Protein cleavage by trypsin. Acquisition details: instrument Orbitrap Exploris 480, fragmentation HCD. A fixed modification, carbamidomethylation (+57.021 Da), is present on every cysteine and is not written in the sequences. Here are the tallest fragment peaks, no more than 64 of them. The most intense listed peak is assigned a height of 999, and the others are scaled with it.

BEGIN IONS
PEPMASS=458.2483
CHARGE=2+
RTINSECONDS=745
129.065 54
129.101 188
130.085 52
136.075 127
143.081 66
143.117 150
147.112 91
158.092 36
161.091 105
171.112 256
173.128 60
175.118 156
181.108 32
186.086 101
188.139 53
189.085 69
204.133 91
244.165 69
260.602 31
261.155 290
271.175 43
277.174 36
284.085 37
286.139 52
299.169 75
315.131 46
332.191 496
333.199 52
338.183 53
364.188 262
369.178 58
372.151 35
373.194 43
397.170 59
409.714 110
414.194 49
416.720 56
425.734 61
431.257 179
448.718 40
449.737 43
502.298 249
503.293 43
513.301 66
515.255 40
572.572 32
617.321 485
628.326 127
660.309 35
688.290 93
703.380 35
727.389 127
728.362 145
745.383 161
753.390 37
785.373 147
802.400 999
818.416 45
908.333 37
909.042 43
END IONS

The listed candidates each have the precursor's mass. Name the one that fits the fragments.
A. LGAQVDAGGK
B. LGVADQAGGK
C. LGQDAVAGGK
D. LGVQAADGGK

Option C. Matched b and y ions: 8 for A, 8 for B, 13 for C and 7 for D.

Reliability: confident
Ion assignments: {"147.11": "y1", "204.13": "y2", "261.16": "y3", "332.19": "y4", "431.26": "y5", "502.30": "y6", "617.32": "y7", "745.38": "y8", "373.19": "y8^2", "802.40": "y9", "171.11": "b2", "299.17": "b3", "414.19": "b4", "129.10": "y1-18", "130.09": "y1-17", "364.19": "y8-18^2", "785.37": "y9-17", "397.17": "b4-17", "143.12": "a2", "271.18": "a3", "449.74": "prec-17^2", "129.07": "internal AG", "158.09": "internal GQ-28", "186.09": "internal GQ", "286.14": "internal DAV", "372.15": "internal GQDA"}